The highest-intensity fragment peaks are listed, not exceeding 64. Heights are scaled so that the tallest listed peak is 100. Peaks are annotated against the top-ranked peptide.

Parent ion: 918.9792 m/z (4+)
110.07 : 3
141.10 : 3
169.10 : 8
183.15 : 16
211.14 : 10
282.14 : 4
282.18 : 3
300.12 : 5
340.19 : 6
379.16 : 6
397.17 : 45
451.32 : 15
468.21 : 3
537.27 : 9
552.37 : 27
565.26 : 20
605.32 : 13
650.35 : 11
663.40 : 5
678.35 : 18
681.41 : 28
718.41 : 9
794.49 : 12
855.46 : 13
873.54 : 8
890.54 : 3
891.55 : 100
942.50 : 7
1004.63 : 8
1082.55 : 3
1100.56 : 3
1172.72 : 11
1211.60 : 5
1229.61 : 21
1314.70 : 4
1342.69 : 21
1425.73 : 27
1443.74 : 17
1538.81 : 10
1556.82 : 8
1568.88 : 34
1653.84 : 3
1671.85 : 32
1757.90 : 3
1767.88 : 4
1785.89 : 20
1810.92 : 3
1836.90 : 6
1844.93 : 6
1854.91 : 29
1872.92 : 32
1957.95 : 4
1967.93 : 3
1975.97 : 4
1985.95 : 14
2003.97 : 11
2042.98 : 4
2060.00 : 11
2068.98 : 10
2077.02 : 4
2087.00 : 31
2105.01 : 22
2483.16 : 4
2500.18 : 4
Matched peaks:
451.32	y1 +K(+304.21)
552.37	y2 +T
681.41	y3 +E
794.49	y4 +L
891.55	y5 +P
1004.63	y6 +L
1172.72	y8 +PA
1568.88	y12
605.32	b3 +(+304.21)-NAD
718.41	b4 +L
855.46	b5 +H
942.50	b6 +S
1100.56	b8 +GT
1229.61	b9 +E
1342.69	b10 +L
1443.74	b11 +T
1556.82	b12 +L
1671.85	b13 +D
1785.89	b14 +N
1872.92	b15 +S
2003.97	b16 +M
2105.01	b17 +T
663.40	y3-H2O
873.54	y5-H2O
1082.55	b8-H2O
1211.60	b9-H2O
1425.73	b11-H2O
1538.81	b12-H2O
1653.84	b13-H2O
1767.88	b14-H2O
1854.91	b15-H2O
1985.95	b16-H2O
2087.00	b17-H2O
2483.16	b21-H2O
1314.70	a10
1757.90	a14
1844.93	a15
1975.97	a16
2077.02	a17
141.10	int(PA-CO)
169.10	int(PA)
183.15	int(LP-CO)
211.14	int(LP)
282.14	int(PPS)
282.18	int(PAL)
300.12	int(PSD)
340.19	int(PLE)
397.17	int(PPSD)
468.21	int(PSDPA)
565.26	int(PPSDPA)
110.07	Imm-H
Plausible peptides:
* (+304.21)-NADLHSGTELTLDNSMTPPSDPALPLETK(+304.21), probability 0.99
Mods: a TMTpro tag on the N-terminus and a TMTpro tag on K29 | Theoretical neutral mass: 3671.8850 Da | Precursor mass error: +0.7 ppm | Share of listed intensity explained: 89% | Protein's organism: Rattus norvegicus

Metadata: The specimen is from Rattus norvegicus. Sample details: material: hippocampus; time: young adult (8 weeks old at start); tmt mix: ethanol gavage and water gavage rats; fraction: 17. Protein digestion was performed with trypsin. Spectra were acquired on Q Exactive HF.